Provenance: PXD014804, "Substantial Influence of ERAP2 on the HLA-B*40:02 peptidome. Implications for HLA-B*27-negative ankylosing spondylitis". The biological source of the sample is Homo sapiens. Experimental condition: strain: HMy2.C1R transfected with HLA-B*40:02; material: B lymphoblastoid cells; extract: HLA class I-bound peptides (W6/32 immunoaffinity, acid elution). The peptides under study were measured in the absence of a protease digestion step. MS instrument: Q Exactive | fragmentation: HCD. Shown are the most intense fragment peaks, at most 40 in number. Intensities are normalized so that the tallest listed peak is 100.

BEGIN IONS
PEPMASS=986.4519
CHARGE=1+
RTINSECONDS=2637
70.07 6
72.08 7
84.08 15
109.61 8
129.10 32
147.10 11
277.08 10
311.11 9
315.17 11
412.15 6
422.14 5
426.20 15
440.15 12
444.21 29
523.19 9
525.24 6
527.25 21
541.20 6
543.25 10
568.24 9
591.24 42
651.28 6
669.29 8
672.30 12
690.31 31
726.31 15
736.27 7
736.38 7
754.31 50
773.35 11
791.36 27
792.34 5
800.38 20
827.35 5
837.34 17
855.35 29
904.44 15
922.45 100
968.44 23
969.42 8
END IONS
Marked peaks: 84.08 (Imm-K-17), 277.08 (int. EM(ox)), 311.11 (int. M(ox)Y), 315.17 (b3), 412.15 (int. M(ox)YT), 422.14 (int. EM(ox)Y-18), 426.20 (b4-18), 440.15 (int. EM(ox)Y), 444.21 (b4), 525.24 (y4-18), 527.25 (b5-64), 543.25 (y4), 568.24 (int. KEM(ox)Y), 591.24 (b5), 672.30 (y5), 690.31 (b6-64), 726.31 (a6), 754.31 (b6), 791.36 (b7-64), 800.38 (y6), 837.34 (b7-18), 855.35 (b7), 922.45 (prec-64), 968.44 (prec-18), 969.42 (prec-17)
Leading candidate: GEKEM(ox)YTL
Confidence: 99%
Next best: none
Mods: oxidation on M5; Formula: C42H67N9O16S; Calculated monoisotopic mass: 985.4426 Da; Precursor error: +2.0 ppm; Intensity explained: 79%; Bonds covered: 6 of 7